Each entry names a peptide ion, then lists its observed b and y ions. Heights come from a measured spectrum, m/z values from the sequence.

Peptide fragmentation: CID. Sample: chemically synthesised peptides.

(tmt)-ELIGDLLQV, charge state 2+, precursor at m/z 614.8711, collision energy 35
246.145 | 23 (y2)
359.229 | 10 (y3)
472.313 | 10 (y4)
585.381 | 18 (b3)
587.340 | 3 (y5)
644.361 | 8 (y6)
757.429 | 23 (b5)
870.513 | 100 (b6)
983.597 | 82 (b7)
1111.656 | 3 (b8)

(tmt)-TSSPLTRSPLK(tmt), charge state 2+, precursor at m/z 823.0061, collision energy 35
331.218 | 25 (b1)
376.276 | 81 (y1)
418.250 | 25 (b2)
465.800 | 6 (y6^2)
486.787 | 25 (b7^2)
489.360 | 12 (y2)
505.282 | 62 (b3)
530.303 | 6 (b8^2)
570.869 | 44 (y8^2)
586.413 | 88 (y3)
614.385 | 19 (y9^2)
635.372 | 31 (b10^2)
657.901 | 31 (y10^2)
673.445 | 81 (y4)
715.419 | 44 (b5)
816.466 | 6 (b6)
829.546 | 12 (y5)
930.593 | 44 (y6)
972.568 | 50 (b7)
1043.677 | 12 (y7)
1059.600 | 31 (b8)
1140.730 | 100 (y8)
1156.652 | 6 (b9)
1227.762 | 38 (y9)
1269.736 | 56 (b10)
1314.794 | 56 (y10)

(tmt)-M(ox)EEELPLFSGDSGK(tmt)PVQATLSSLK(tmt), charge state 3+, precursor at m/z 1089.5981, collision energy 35
376.276 | 18 (y1)
576.392 | 9 (y3)
663.424 | 18 (y4)
764.333 | 18 (b4)
776.508 | 9 (y5)
877.417 | 45 (b5)
887.546 | 73 (y13^2)
948.593 | 18 (y7)
974.470 | 9 (b6)
998.011 | 73 (b14^2)
1017.086 | 27 (y16^2)
1160.101 | 9 (b17^2)
1195.619 | 100 (b18^2)
1252.230 | 36 (y20^2)
1272.772 | 82 (y10)
1316.752 | 18 (y21^2)
1381.273 | 18 (y22^2)
1445.794 | 18 (y23^2)
1493.703 | 27 (b11)

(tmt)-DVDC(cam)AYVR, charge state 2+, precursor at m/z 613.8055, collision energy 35
175.119 | 2 (y1)
274.187 | 2 (y2)
345.197 | 15 (b1)
437.251 | 2 (y3)
441.711 | 2 (y7^2)
444.266 | 5 (b2)
508.288 | 5 (y4)
559.292 | 100 (b3)
668.318 | 83 (y5)
719.323 | 7 (b4)
783.345 | 6 (y6)
790.360 | 20 (b5)
882.414 | 13 (y7)
953.424 | 27 (b6)
1052.492 | 21 (b7)

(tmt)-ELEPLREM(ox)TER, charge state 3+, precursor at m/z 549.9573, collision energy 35
175.119 | 10 (y1)
524.266 | 100 (y8^2)
601.339 | 80 (b3)
737.376 | 40 (b10^2)

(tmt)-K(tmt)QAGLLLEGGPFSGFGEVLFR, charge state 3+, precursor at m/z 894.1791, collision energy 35
322.187 | 3 (y2)
358.247 | 2 (b2^2)
393.766 | 4 (b3^2)
422.276 | 15 (b4^2)
435.271 | 5 (y3)
478.818 | 38 (b5^2)
534.340 | 14 (y4)
535.360 | 73 (b6^2)
587.428 | 2 (b1)
591.902 | 38 (b7^2)
628.327 | 14 (y11^2)
656.838 | 100 (y12^2)
663.382 | 2 (y5)
684.934 | 29 (b9^2)
685.349 | 17 (y13^2)
713.445 | 45 (b10^2)
715.487 | 3 (b2)
720.404 | 13 (y6)
749.870 | 4 (y14^2)
761.971 | 3 (b11^2)
786.524 | 2 (b3)
835.506 | 18 (b12^2)
843.545 | 3 (b4)
862.954 | 2 (y16^2)
867.472 | 8 (y7)
879.022 | 11 (b13^2)
907.532 | 5 (b14^2)
924.494 | 25 (y8)
956.629 | 6 (b5)
981.067 | 12 (b15^2)
1009.577 | 3 (b16^2)
1011.526 | 21 (y9)
1069.713 | 9 (b6)
1074.099 | 14 (b17^2)
1123.633 | 11 (b18^2)
1158.594 | 5 (y10)
1180.175 | 6 (b19^2)
1182.797 | 7 (b7)
1253.709 | 6 (b20^2)
1255.647 | 31 (y11)
1311.840 | 8 (b8)
1312.668 | 19 (y12)
1368.861 | 6 (b9)
1369.690 | 42 (y13)
1425.883 | 11 (b10)
1498.733 | 17 (y14)
1611.817 | 8 (y15)
1724.901 | 2 (y16)

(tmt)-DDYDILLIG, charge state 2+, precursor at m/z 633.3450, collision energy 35
415.292 | 8 (y4)
851.398 | 25 (b5)
964.482 | 33 (b6)
1077.567 | 100 (b7)

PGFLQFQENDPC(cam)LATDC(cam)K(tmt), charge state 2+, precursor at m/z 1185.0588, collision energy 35
376.276 | 3 (y1)
415.234 | 3 (b4)
536.306 | 39 (y2)
543.293 | 11 (b5)
651.333 | 11 (y3)
690.361 | 10 (b6)
752.381 | 24 (y4)
818.420 | 12 (b7)
823.418 | 25 (y5)
913.916 | 3 (y13^2)
936.502 | 11 (y6)
947.462 | 14 (b8)
1034.487 | 2 (y15^2)
1061.505 | 11 (b9)
1096.533 | 7 (y7)
1108.022 | 2 (y16^2)
1136.532 | 7 (y17^2)
1193.586 | 100 (y8)
1308.613 | 21 (y9)
1422.656 | 21 (y10)
1433.615 | 2 (b12)
1546.699 | 4 (b13)
1551.698 | 16 (y11)
1617.737 | 5 (b14)
1679.757 | 7 (y12)
1718.784 | 2 (b15)
1826.825 | 13 (y13)
1833.811 | 8 (b16)
1954.884 | 2 (y14)

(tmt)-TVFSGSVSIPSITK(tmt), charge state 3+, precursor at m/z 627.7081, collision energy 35
376.276 | 20 (y1)
387.750 | 46 (y5^2)
444.292 | 3 (y6^2)
477.323 | 51 (y2)
487.808 | 1 (y7^2)
537.342 | 3 (y8^2)
577.355 | 3 (b3)
580.858 | 3 (y9^2)
590.407 | 7 (y3)
609.369 | 12 (y10^2)
652.885 | 4 (y11^2)
677.440 | 4 (y4)
721.408 | 1 (b5)
726.419 | 3 (y12^2)
774.492 | 100 (y5)
775.953 | 39 (y13^2)
808.440 | 1 (b6)
907.509 | 3 (b7)
994.541 | 4 (b8)
1107.625 | 26 (b9)

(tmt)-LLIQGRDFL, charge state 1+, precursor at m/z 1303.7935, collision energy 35
456.338 | 22 (b2)
550.298 | 2 (y4)
569.422 | 26 (b3)
607.320 | 5 (y5)
697.481 | 28 (b4)
735.378 | 4 (y6)
754.502 | 10 (b5)
848.462 | 6 (y7)
910.604 | 27 (b6)
961.547 | 6 (y8)
1025.630 | 100 (b7)
1172.699 | 43 (b8)

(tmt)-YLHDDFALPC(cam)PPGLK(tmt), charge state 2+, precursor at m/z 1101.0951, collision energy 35
376.276 | 8 (y1)
393.234 | 6 (b1)
489.360 | 2 (y2)
506.318 | 8 (b2)
546.381 | 8 (y3)
643.434 | 18 (y4)
722.397 | 3 (y11^2)
740.487 | 79 (y5)
758.403 | 27 (b4)
848.440 | 1 (y13^2)
873.430 | 40 (b5)
900.517 | 6 (y6)
997.570 | 100 (y7)
1020.499 | 20 (b6)
1091.536 | 7 (b7)
1110.654 | 8 (y8)
1181.691 | 8 (y9)
1204.620 | 78 (b8)
1301.673 | 2 (b9)
1328.760 | 18 (y10)
1443.787 | 14 (y11)
1461.703 | 11 (b10)
1558.814 | 5 (y12)
1695.873 | 5 (y13)
1712.830 | 1 (b13)
1808.957 | 2 (y14)
1825.914 | 4 (b14)

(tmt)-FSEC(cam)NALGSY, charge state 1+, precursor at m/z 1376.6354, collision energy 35
464.271 | 3 (b2)
593.313 | 13 (b3)
753.344 | 10 (b4)
867.387 | 46 (b5)
938.424 | 89 (b6)
1000.404 | 1 (y9)
1051.508 | 100 (b7)
1108.529 | 47 (b8)
1195.562 | 56 (b9)

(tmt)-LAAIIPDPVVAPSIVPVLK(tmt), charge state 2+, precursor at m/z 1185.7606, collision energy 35
343.254 | 4 (b1)
376.276 | 11 (y1)
414.291 | 13 (b2)
485.328 | 30 (b3)
489.360 | 5 (y2)
588.428 | 1 (y3)
598.413 | 48 (b4)
675.950 | 2 (y11^2)
685.481 | 34 (y4)
711.497 | 78 (b5)
784.549 | 8 (y5)
808.549 | 2 (b6)
830.516 | 4 (y14^2)
887.058 | 3 (y15^2)
897.633 | 3 (y6)
923.576 | 44 (b7)
943.600 | 4 (y16^2)
979.119 | 2 (y17^2)
984.665 | 3 (y7)
1014.637 | 2 (y18^2)
1020.629 | 3 (b8)
1081.718 | 24 (y8)
1119.698 | 10 (b9)
1152.755 | 22 (y9)
1218.766 | 8 (b10)
1251.824 | 7 (y10)
1289.803 | 11 (b11)
1350.892 | 2 (y11)
1447.945 | 53 (y12)
1473.888 | 2 (b13)
1562.972 | 3 (y13)
1586.972 | 4 (b14)
1660.025 | 100 (y14)
1686.040 | 13 (b15)
1773.109 | 9 (y15)
1783.093 | 3 (b16)
1882.161 | 4 (b17)
1886.193 | 3 (y16)
1995.246 | 6 (b18)

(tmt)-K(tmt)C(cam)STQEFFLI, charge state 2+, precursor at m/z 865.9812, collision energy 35
532.302 | 3 (b5^2)
587.428 | 3 (b1)
596.823 | 21 (b6^2)
668.365 | 1 (y5)
670.358 | 49 (b7^2)
743.892 | 100 (b8^2)
747.459 | 2 (b2)
796.424 | 1 (y6)
800.434 | 99 (b9^2)
834.491 | 13 (b3)
1063.597 | 2 (b5)
1192.640 | 3 (b6)
1339.708 | 3 (b7)